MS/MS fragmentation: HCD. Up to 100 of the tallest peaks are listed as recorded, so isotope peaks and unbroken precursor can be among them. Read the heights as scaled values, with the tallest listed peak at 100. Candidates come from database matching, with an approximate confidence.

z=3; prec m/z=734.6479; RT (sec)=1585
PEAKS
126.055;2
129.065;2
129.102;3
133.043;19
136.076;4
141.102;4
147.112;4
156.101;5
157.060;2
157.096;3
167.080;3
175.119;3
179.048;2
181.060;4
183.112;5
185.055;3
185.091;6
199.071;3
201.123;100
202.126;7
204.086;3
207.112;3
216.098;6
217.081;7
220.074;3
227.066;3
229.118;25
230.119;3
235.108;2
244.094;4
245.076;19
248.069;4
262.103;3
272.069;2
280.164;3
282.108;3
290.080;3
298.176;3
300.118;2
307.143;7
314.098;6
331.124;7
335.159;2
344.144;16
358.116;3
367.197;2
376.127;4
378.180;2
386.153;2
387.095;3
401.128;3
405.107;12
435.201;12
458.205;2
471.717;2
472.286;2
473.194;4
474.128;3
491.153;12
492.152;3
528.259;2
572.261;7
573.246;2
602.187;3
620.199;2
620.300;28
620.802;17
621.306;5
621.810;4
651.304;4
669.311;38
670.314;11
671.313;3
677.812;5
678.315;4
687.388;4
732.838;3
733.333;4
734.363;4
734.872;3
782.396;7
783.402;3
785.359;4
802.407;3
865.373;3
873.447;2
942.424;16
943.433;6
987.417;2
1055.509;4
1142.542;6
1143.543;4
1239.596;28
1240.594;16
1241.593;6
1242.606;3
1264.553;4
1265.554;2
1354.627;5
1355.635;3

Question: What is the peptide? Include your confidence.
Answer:
* DIDEC[Carbamidomethyl]SQDPSLC[Carbamidomethyl]LPHGAC[Carbamidomethyl]K	near certain, 99%

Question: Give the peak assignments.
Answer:
  147.112 y1+
  307.143 y2+
  378.180 y3+
  435.201 y4+
  572.261 y5+
  669.311 y6+
  335.159 y6++
  782.396 y7+
  942.424 y8+
  471.717 y8++
  1055.509 y9+
  528.259 y9++
  1142.542 y10+
  1239.596 y11+
  620.300 y11++
  1354.627 y12+
  677.812 y12++
  785.359 y14++
  865.373 y15++
  987.417 y17++
  229.118 b2+
  344.144 b3+
  129.102 y1-H2O+
  732.838 y13-H2O++
  201.123 a2+
  129.065 int(GA)
  157.096 int(PS-CO)
  167.080 int(PS-H2O)
  185.091 int(PS)
  216.098 int(SQ)
  217.081 int(DE-CO)
  220.074 int(C[Carbamidomethyl]S-CO)
  227.066 int(DE-H2O)
  244.094 int(QD)
  245.076 int(DE)
  248.069 int(C[Carbamidomethyl]S)
  272.069 int(EC[Carbamidomethyl]-H2O)
  280.164 int(PSL-H2O)
  282.108 int(DPS-H2O)
  290.080 int(EC[Carbamidomethyl])
  298.176 int(PSL)
  300.118 int(DPS)
  331.124 int(SQD)
  358.116 int(C[Carbamidomethyl]SQ-H2O)
  376.127 int(C[Carbamidomethyl]SQ)
  387.095 int(DEC[Carbamidomethyl]-H2O)
  405.107 int(DEC[Carbamidomethyl])
  458.205 int(PSLC[Carbamidomethyl])
  491.153 int(C[Carbamidomethyl]SQD)
  133.043 Imm-C(cam)
  202.126 a2+ iso1
  230.119 b2+ iso1
  492.152 int(C[Carbamidomethyl]SQD) iso1
  620.802 y11++ iso1
  621.306 y11++ iso2
  621.810 y11++ iso3
  670.314 y6+ iso1
  671.313 y6+ iso2
  678.315 y12++ iso1
  733.333 y13-H2O++ iso1
  783.402 y7+ iso1
  943.433 y8+ iso1
  1143.543 y10+ iso1
  1240.594 y11+ iso1
  1241.593 y11+ iso2
  1242.606 y11+ iso3
  1355.635 y12+ iso1